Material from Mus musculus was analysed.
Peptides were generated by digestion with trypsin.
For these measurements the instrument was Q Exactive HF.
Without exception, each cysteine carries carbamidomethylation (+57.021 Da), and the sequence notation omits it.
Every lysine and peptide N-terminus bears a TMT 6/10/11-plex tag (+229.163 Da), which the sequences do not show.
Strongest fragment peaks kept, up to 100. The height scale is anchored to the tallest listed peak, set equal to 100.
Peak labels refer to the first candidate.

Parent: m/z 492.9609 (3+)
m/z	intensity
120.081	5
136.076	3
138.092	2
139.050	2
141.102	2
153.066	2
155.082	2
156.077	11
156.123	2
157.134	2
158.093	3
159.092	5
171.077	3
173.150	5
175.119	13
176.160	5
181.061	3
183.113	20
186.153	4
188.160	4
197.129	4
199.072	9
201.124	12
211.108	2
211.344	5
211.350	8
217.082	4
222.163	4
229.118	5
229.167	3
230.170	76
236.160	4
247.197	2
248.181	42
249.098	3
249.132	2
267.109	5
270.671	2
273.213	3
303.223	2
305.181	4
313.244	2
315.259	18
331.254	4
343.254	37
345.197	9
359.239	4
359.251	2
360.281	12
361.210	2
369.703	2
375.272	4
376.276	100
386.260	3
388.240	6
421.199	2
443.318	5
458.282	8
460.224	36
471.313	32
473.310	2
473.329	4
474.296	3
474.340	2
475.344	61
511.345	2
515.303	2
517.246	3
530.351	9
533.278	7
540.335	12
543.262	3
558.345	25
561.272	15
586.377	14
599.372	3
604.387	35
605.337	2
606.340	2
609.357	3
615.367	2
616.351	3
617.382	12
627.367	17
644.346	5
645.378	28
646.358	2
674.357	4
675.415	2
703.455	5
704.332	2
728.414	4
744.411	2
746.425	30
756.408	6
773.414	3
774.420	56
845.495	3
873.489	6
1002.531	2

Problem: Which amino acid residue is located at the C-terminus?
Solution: Lysine, symbol K.

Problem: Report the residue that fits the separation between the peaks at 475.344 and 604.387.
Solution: Difference 129.043, in line with glutamate (E) (residue mass 129.043).

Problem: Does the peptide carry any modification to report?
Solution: Modifications to report: none.

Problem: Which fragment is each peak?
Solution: 376.276 [y1], 475.344 [y2], 604.387 [y3], 703.455 [y4], 343.254 [b1], 471.313 [b2], 558.345 [b3], 645.378 [b4], 774.420 [b5], 873.489 [b6], 1002.531 [b7], 359.251 [y1-NH3], 586.377 [y3-H2O], 540.335 [b3-H2O], 627.367 [b4-H2O], 756.408 [b5-H2O], 315.259 [a1], 443.318 [a2], 530.351 [a3], 617.382 [a4], 746.425 [a5], 845.495 [a6], 199.072 [internal-SE-H2O], 201.124 [internal-EV-CO], 211.108 [internal-EV-H2O], 217.082 [internal-SE], 229.118 [internal-EV], 230.170 [intact tag]

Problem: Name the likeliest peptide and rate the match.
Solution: {"LQSSEVEVK": "99%"}

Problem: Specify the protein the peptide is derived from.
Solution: Ribosome-binding protein 1 (Rrbp1, Q99PL5), residues 1125 to 1133 (shared; other genes: 1).

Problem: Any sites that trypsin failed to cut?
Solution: No.

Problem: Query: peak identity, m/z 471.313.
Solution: It is b2 at m/z 471.313: the first 2 residues (LQ), charge 1+.